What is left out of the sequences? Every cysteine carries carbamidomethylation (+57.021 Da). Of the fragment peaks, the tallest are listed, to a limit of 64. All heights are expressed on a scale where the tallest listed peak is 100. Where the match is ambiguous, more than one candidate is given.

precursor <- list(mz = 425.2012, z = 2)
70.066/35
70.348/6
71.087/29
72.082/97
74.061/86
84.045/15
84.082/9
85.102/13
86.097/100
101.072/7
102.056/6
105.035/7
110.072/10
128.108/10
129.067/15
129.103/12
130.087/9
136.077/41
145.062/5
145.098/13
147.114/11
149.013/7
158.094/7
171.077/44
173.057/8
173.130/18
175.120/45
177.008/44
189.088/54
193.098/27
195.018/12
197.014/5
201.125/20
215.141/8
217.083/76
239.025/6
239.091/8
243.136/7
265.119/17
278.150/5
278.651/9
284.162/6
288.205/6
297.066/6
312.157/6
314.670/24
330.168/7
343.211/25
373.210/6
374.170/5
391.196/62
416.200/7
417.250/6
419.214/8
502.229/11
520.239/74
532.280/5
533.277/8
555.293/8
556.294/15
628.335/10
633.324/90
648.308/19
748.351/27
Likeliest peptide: TDLESER
Estimated confidence: 99%
Share of listed intensity explained: 49%
Bond coverage: 5 of 6
Precursor neutral mass: 848.388 Da
Residues the ladder does not order: S5-E6
Fragment ions:
70.066/35 <?>
70.348/6 <?>
71.087/29 <?>
72.082/97 <?>
74.061/86 <a1>
84.045/15 <immonium E-H2O>
84.082/9 <?>
85.102/13 <?>
86.097/100 <immonium L/I>
101.072/7 <?>
102.056/6 <immonium E>
105.035/7 <?>
110.072/10 <?>
128.108/10 <?>
129.067/15 <?>
129.103/12 <?>
130.087/9 <?>
136.077/41 <?>
145.062/5 <?>
145.098/13 <?>
147.114/11 <?>
149.013/7 <?>
158.094/7 <y1-NH3>
171.077/44 <?>
173.057/8 <?>
173.130/18 <?>
175.120/45 <y1>
177.008/44 <?>
189.088/54 <a2>
193.098/27 <?>
195.018/12 <?>
197.014/5 <?>
201.125/20 <?>
215.141/8 <int LE-CO>
217.083/76 <b2>
239.025/6 <?>
239.091/8 <?>
243.136/7 <int LE>
265.119/17 <?>
278.150/5 <?>
278.651/9 <?>
284.162/6 <?>
288.205/6 <?>
297.066/6 <?>
312.157/6 <b3-H2O>
314.670/24 <?>
330.168/7 <b3>
343.211/25 <?>
373.210/6 <?>
374.170/5 <y3-NH3>
391.196/62 <y3>
416.200/7 <precursor-H2O^2>
417.250/6 <?>
419.214/8 <?>
502.229/11 <y4-H2O>
520.239/74 <y4>
532.280/5 <?>
533.277/8 <?>
555.293/8 <?>
556.294/15 <?>
628.335/10 <?>
633.324/90 <y5>
648.308/19 <?>
748.351/27 <y6>

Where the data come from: Protein digestion was performed with trypsin. Acquisition was done on Q Exactive.